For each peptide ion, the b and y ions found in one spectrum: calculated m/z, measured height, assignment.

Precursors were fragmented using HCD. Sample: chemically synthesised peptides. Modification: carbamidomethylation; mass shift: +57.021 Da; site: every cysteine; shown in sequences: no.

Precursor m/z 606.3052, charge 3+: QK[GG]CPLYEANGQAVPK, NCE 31
MZ 147.11 INT 26 y1
MZ 244.17 INT 100 y2
MZ 343.23 INT 13 y3
MZ 414.27 INT 9 y4
MZ 452.72 INT 9 b6++
MZ 517.24 INT 10 b7++
MZ 531.23 INT 17 b3
MZ 599.35 INT 20 y6
MZ 713.39 INT 43 y7
MZ 737.84 INT 5 b12++
MZ 741.37 INT 29 b5
MZ 784.43 INT 57 y8
MZ 904.43 INT 10 b6
MZ 913.47 INT 46 y9
MZ 1076.54 INT 23 y10
MZ 1104.51 INT 7 b8

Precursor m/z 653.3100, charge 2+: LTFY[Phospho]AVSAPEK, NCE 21
MZ 147.11 INT 3 y1
MZ 215.14 INT 26 b2
MZ 362.21 INT 1 b3
MZ 373.21 INT 22 y3
MZ 444.25 INT 14 y4
MZ 531.28 INT 29 y5
MZ 546.24 INT 100 y9++
MZ 596.77 INT 38 y10++
MZ 605.24 INT 8 b4
MZ 630.35 INT 13 y6
MZ 676.27 INT 9 b5
MZ 701.38 INT 12 y7
MZ 775.34 INT 11 b6
MZ 862.37 INT 6 b7
MZ 933.41 INT 5 b8
MZ 944.41 INT 19 y8
MZ 1091.48 INT 40 y9
MZ 1159.51 INT 1 b10
MZ 1192.53 INT 5 y10

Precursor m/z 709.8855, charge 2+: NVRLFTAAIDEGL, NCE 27
MZ 132.10 INT 29 y1
MZ 189.12 INT 33 y2
MZ 318.17 INT 7 y3
MZ 370.22 INT 9 b3
MZ 401.73 INT 7 b7++
MZ 433.19 INT 20 y4
MZ 437.25 INT 28 b8++
MZ 483.30 INT 7 b4
MZ 493.79 INT 11 b9++
MZ 546.28 INT 12 y5
MZ 551.31 INT 22 b10++
MZ 615.83 INT 9 b11++
MZ 630.37 INT 22 b5
MZ 644.34 INT 15 b12++
MZ 731.42 INT 19 b6
MZ 789.40 INT 6 y8
MZ 802.46 INT 40 b7
MZ 873.49 INT 100 b8
MZ 986.58 INT 93 b9
MZ 1101.61 INT 44 b10
MZ 1230.65 INT 20 b11
MZ 1287.67 INT 10 b12

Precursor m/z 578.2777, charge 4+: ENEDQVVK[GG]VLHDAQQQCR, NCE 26
MZ 175.12 INT 2 y1
MZ 244.09 INT 4 b2
MZ 335.15 INT 4 y2
MZ 373.14 INT 2 b3
MZ 463.21 INT 9 y3
MZ 499.58 INT 11 y11+++
MZ 521.73 INT 5 y8++
MZ 532.61 INT 9 y12+++
MZ 565.63 INT 5 y13+++
MZ 578.29 INT 100 b9++
MZ 591.27 INT 9 y4
MZ 608.32 INT 2 y14+++
MZ 616.22 INT 3 b5
MZ 627.80 INT 13 y10++
MZ 646.66 INT 4 y15+++
MZ 689.67 INT 4 y16+++
MZ 715.29 INT 2 b6
MZ 727.69 INT 2 y17+++
MZ 748.87 INT 12 y11++
MZ 798.41 INT 11 y12++
MZ 847.94 INT 4 y13++
MZ 905.39 INT 2 y7
MZ 911.97 INT 2 y14++

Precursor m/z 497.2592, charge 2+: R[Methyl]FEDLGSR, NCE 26
MZ 175.12 INT 10 y1
MZ 319.17 INT 2 y3
MZ 432.26 INT 100 y4
MZ 447.24 INT 5 b3
MZ 547.28 INT 5 y5
MZ 562.26 INT 97 b4
MZ 675.35 INT 6 b5
MZ 676.33 INT 3 y6
MZ 732.37 INT 7 b6
MZ 819.40 INT 11 b7
MZ 823.39 INT 9 y7

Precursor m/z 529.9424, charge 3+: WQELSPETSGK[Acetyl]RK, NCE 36
MZ 147.11 INT 2 y1
MZ 265.67 INT 3 y4++
MZ 303.21 INT 3 y2
MZ 309.19 INT 5 y5++
MZ 315.15 INT 10 b2
MZ 359.71 INT 12 y6++
MZ 424.24 INT 4 y7++
MZ 444.19 INT 4 b3
MZ 472.76 INT 100 y8++
MZ 516.28 INT 46 y9++
MZ 530.34 INT 18 y4
MZ 572.82 INT 9 y10++
MZ 617.37 INT 39 y5
MZ 637.34 INT 9 y11++
MZ 644.30 INT 2 b5
MZ 701.37 INT 7 y12++
MZ 718.42 INT 56 y6
MZ 847.46 INT 21 y7
MZ 944.52 INT 72 y8
MZ 1031.55 INT 22 y9
MZ 1144.63 INT 7 y10

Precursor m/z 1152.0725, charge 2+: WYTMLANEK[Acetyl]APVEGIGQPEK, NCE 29
MZ 147.11 INT 6 y1
MZ 276.16 INT 2 y2
MZ 350.15 INT 16 b2
MZ 373.21 INT 61 y3
MZ 451.20 INT 32 b3
MZ 501.27 INT 2 y4
MZ 558.29 INT 35 y5
MZ 582.24 INT 3 b4
MZ 671.37 INT 5 y6
MZ 695.32 INT 3 b5
MZ 728.39 INT 25 y7
MZ 766.36 INT 7 b6
MZ 857.44 INT 18 y8
MZ 956.50 INT 3 y9
MZ 1009.44 INT 3 b8
MZ 1053.56 INT 100 y10
MZ 1124.59 INT 46 y11
MZ 1250.59 INT 3 b10
MZ 1294.70 INT 27 y12
MZ 1423.74 INT 13 y13
MZ 1537.79 INT 24 y14
MZ 1608.82 INT 16 y15
MZ 1721.91 INT 5 y16

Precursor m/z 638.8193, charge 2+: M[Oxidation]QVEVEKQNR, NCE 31
MZ 175.12 INT 7 y1
MZ 276.10 INT 55 b2
MZ 289.16 INT 9 y2
MZ 375.17 INT 45 b3
MZ 387.22 INT 2 y6++
MZ 417.22 INT 15 y3
MZ 451.74 INT 2 y7++
MZ 501.27 INT 20 y8++
MZ 504.21 INT 12 b4
MZ 545.32 INT 28 y4
MZ 565.30 INT 7 y9++
MZ 603.28 INT 4 b5
MZ 674.36 INT 42 y5
MZ 773.43 INT 49 y6
MZ 902.47 INT 100 y7
MZ 1001.54 INT 85 y8
MZ 1129.60 INT 3 y9

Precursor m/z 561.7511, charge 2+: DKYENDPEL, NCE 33
MZ 132.10 INT 68 y1
MZ 244.13 INT 18 b2
MZ 261.14 INT 5 y2
MZ 358.20 INT 48 y3
MZ 383.16 INT 7 b6++
MZ 407.19 INT 18 b3
MZ 473.22 INT 13 y4
MZ 536.24 INT 21 b4
MZ 650.28 INT 21 b5
MZ 765.30 INT 100 b6
MZ 862.36 INT 5 b7
MZ 991.40 INT 34 b8

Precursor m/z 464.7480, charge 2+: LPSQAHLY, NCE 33
MZ 182.08 INT 21 y1
MZ 211.14 INT 8 b2
MZ 295.17 INT 15 y2
MZ 298.18 INT 2 b3
MZ 317.67 INT 26 b6++
MZ 408.21 INT 100 y7++
MZ 426.23 INT 1 b4
MZ 432.22 INT 23 y3
MZ 497.27 INT 4 b5
MZ 503.26 INT 12 y4
MZ 631.32 INT 11 y5
MZ 634.33 INT 43 b6
MZ 718.35 INT 63 y6
MZ 747.41 INT 1 b7
MZ 815.40 INT 35 y7

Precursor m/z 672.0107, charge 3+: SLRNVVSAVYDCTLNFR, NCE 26
MZ 175.12 INT 8 y1
MZ 201.12 INT 3 b2
MZ 285.67 INT 3 b5++
MZ 322.19 INT 18 y2
MZ 335.21 INT 2 b6++
MZ 378.72 INT 5 b7++
MZ 405.70 INT 6 y6++
MZ 414.24 INT 46 b8++
MZ 436.23 INT 28 y3
MZ 463.21 INT 4 y7++
MZ 463.77 INT 20 b9++
MZ 544.75 INT 26 y8++
MZ 549.31 INT 27 y4
MZ 570.34 INT 14 b5
MZ 594.28 INT 6 y9++
MZ 602.82 INT 5 b11++
MZ 650.36 INT 34 y5
MZ 669.40 INT 22 b6
MZ 673.31 INT 4 y11++
MZ 756.44 INT 12 b7
MZ 810.39 INT 53 y6
MZ 827.47 INT 100 b8
MZ 925.42 INT 82 y7
MZ 1088.48 INT 82 y8
MZ 1187.55 INT 7 y9
MZ 1204.63 INT 5 b11
MZ 1258.59 INT 1 y10
MZ 1345.62 INT 6 y11

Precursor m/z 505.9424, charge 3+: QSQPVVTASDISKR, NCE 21
MZ 216.10 INT 4 b2
MZ 344.16 INT 2 b3
MZ 353.20 INT 2 y6++
MZ 388.72 INT 3 y7++
MZ 390.25 INT 1 y3
MZ 439.24 INT 16 y8++
MZ 488.77 INT 17 y9++
MZ 503.33 INT 1 y4
MZ 538.31 INT 4 y10++
MZ 586.84 INT 100 y11++
MZ 618.36 INT 1 y5
MZ 650.86 INT 8 y12++
MZ 694.38 INT 5 y13++
MZ 705.39 INT 4 y6
MZ 776.43 INT 2 y7
MZ 877.47 INT 3 y8
MZ 976.54 INT 1 y9

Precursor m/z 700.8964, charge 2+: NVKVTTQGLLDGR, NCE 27
MZ 175.12 INT 2 y1
MZ 214.12 INT 19 b2
MZ 232.14 INT 32 y2
MZ 342.21 INT 15 b3
MZ 347.17 INT 6 y3
MZ 441.28 INT 43 b4
MZ 460.25 INT 6 y4
MZ 542.33 INT 8 b5
MZ 573.34 INT 2 y5
MZ 594.34 INT 100 y11++
MZ 630.36 INT 19 y6
MZ 643.38 INT 3 b6
MZ 643.88 INT 9 y12++
MZ 758.42 INT 12 y7
MZ 771.44 INT 6 b7
MZ 859.46 INT 22 y8
MZ 941.54 INT 6 b9
MZ 960.51 INT 80 y9
MZ 1054.63 INT 2 b10
MZ 1059.58 INT 70 y10
MZ 1169.65 INT 17 b11
MZ 1187.67 INT 24 y11